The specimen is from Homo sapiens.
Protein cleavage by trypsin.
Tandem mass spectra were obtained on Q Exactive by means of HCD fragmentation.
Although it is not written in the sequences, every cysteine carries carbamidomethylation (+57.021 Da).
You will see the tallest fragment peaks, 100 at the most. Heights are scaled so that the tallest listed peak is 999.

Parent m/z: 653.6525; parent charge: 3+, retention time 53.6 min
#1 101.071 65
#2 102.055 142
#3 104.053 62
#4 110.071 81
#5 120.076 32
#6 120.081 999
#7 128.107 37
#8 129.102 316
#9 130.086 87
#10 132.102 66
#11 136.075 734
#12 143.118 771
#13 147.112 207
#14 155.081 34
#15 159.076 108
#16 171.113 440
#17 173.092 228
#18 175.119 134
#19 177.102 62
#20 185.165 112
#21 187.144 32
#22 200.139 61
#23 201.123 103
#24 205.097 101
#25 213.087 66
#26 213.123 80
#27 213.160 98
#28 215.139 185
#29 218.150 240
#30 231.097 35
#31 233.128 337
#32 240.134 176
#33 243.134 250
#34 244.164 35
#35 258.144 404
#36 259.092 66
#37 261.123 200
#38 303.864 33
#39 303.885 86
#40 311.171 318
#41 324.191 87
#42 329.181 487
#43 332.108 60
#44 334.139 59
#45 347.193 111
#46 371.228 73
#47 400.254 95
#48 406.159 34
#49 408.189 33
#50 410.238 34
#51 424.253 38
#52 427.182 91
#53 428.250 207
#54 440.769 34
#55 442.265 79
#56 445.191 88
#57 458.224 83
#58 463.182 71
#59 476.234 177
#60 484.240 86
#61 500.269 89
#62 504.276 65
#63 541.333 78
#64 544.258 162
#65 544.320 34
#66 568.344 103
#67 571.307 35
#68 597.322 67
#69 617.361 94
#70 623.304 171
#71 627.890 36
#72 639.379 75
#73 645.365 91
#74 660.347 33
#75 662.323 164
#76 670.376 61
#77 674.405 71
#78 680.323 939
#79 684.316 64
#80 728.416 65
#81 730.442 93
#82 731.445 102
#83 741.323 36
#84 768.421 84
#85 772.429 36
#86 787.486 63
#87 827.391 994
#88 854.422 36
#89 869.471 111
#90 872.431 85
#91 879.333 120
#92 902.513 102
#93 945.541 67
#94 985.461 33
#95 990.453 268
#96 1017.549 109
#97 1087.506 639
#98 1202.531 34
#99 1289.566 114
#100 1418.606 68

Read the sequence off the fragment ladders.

The 3+ precursor at m/z 653.6525 corresponds to a neutral mass of 1957.936 Da.

y fragments, read from the C-terminus, starting with one water and one proton (19.018):
y1 147.112: +128.094 = K
y2 218.150: +71.038 = A
y3 347.193: +129.043 = E
y4 476.234: +129.041 = E
y5 623.304: +147.070 = F
y6 680.323: +57.019 = G
y7 827.391: +147.068 = F
y8 990.453: +163.062 = Y
y9 1087.506: +97.053 = P
y10 1202.531: +115.025 = D
y11 1289.566: +87.035 = S
y12 1418.606: +129.040 = E
How far from the last y ion to MH+? 540.34 = an unresolved gap

Series: b; read from: N-terminus; start: a proton (1.007):
b2 171.113: +170.106 = a mass that would fit A + V, or G + L/I
b3 258.144: +87.031 = S
b4 329.181: +71.037 = A
b5 428.250: +99.069 = V
b6 541.333: +113.083 = L/I
b7 670.376: +129.043 = E
b9 872.431: +202.055 = a mass that would fit D + S

These steps get as far as [170.106 Da]SAVLESDPYFGFEEAK, leaving the gaps open. L stands for leucine or isoleucine, which have the same mass.

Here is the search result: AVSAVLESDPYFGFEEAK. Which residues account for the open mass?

AV accounts for the 170.106 gap (calc. 170.106).
Peptide mass: 1957.931 Da (calculated).

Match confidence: 0.99
What each peak is: 102.055 (imm(E)) | 120.081 (imm(F)) | 129.102 (y1-H2O) | 130.086 (y1-NH3) | 136.075 (imm(Y)) | 143.118 (a2) | 147.112 (y1) | 159.076 (int. SA) | 171.113 (b2) | 177.102 (int. FG-CO) | 185.165 (int. VL-CO) | 200.139 (y2-H2O) | 201.123 (y2-NH3) | 205.097 (int. FG) | 213.087 (int. DP) | 213.160 (int. VL) | 215.139 (int. LE-CO) | 218.150 (y2) | 231.097 (int. EE-CO) | 233.128 (int. PY-CO) | 240.134 (b3-H2O) | 243.134 (int. LE) | 258.144 (b3) | 259.092 (int. EE) | 261.123 (int. PY) | 311.171 (b4-H2O) | 329.181 (b4) | 332.108 (int. ESD) | 334.139 (int. GFE) | 347.193 (y3) | 371.228 (int. SAVL) | 400.254 (a5) | 406.159 (int. FEE) | 408.189 (int. PYF) | 410.238 (b5-H2O) | 428.250 (b5) | 445.191 (int. LESD) | 458.224 (y4-H2O) | 463.182 (int. SDPY) | 476.234 (y4) | 541.333 (b6) | 544.258 (y9++) | 623.304 (y5) | 670.376 (b7) | 680.323 (y6) | 741.323 (int. PYFGFE) | 827.391 (y7) | 854.422 (b9-H2O) | 872.431 (b9) | 990.453 (y8) | 1087.506 (y9) | 1202.531 (y10) | 1289.566 (y11) | 1418.606 (y12)